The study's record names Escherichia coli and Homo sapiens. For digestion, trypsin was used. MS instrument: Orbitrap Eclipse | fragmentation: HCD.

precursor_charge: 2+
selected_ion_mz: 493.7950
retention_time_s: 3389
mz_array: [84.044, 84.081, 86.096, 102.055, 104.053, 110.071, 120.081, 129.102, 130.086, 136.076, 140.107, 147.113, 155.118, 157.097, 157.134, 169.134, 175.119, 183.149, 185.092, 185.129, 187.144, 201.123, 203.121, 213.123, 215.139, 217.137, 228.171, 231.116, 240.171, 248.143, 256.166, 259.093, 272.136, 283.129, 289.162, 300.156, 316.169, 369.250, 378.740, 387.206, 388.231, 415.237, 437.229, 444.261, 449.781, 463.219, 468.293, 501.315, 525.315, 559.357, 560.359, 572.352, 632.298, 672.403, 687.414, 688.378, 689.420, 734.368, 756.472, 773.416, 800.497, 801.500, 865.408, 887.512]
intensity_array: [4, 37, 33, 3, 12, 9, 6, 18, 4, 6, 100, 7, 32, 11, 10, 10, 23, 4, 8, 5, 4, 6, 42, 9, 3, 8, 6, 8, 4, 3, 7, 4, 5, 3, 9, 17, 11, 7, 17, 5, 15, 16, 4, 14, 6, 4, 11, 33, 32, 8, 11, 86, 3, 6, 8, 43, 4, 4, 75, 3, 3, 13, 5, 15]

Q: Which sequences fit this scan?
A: VMK(prop)ALVNR
Chance of being right: 90%

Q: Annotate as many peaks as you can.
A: {"L/I immonium": 86.096, "M immonium": 104.053, "internal AL-CO": 157.134, "y1": 175.119, "internal AL": 185.129, "a2": 203.121, "internal K(prop)A-CO": 228.171, "b2": 231.116, "internal K(prop)A": 256.166, "y2-NH3": 272.136, "y2": 289.162, "internal MK(prop)": 316.169, "internal K(prop)AL": 369.250, "y6²⁺": 378.740, "internal MK(prop)A": 387.206, "y3": 388.231, "b3": 415.237, "y7²⁺": 444.261, "y4": 501.315, "y5": 572.352, "y6": 756.472, "y7": 887.512}

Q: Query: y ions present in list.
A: y1, y2, y3, y4, y5, y6 and y7.

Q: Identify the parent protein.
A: FACT complex subunit SSRP1 (SSRP1, Q08945, Homo sapiens), residues 317 to 324.

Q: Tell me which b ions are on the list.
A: b2 and b3.

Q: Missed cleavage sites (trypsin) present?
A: No missed sites.